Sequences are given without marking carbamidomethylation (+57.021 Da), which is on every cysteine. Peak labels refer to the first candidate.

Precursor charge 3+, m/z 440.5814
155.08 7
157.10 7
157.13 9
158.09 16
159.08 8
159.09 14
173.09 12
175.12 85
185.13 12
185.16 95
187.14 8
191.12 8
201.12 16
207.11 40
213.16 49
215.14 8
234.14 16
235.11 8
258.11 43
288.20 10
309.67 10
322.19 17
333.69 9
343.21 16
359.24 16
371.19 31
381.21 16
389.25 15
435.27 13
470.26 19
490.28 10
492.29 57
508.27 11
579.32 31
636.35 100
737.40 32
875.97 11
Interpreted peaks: y1 = 175.12, y2 = 322.19, y3 = 435.27, y4 = 492.29, y5 = 579.32, y6 = 636.35, y7 = 737.40, b2 = 213.16, b5 = 470.26, y1-NH3 = 158.09, y6-H2O^2 = 309.67, a2 = 185.16, internal LA-CO = 157.13, internal TG = 159.08, internal LA = 185.13, internal LT-CO = 187.14, internal LT = 215.14, internal AAD = 258.11, internal LAAD = 371.19
Likeliest peptide: VLAADLTGSGLFR, probability 99%
Modified residues: none; Molecular formula: C59H98N16O18; Calculated monoisotopic mass: 1318.7245 Da; Matched intensity: 73%; Bond coverage: 9 of 12; Protein match: Tol-Pal system protein TolB (tolB, Q5LNU4); Residues: 62-74; Neutral mass: 1318.722 Da; Order taken from the database: V1-L2, A3-D5

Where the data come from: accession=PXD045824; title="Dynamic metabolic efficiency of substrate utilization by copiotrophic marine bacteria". Species in the dataset: Alteromonas macleodii and Ruegeria pomeroyi DSS-3. Sample conditions: strain: DSS-3; material: cells; medium: acetate. Digestion was done with trypsin. Spectrometer: Orbitrap Fusion.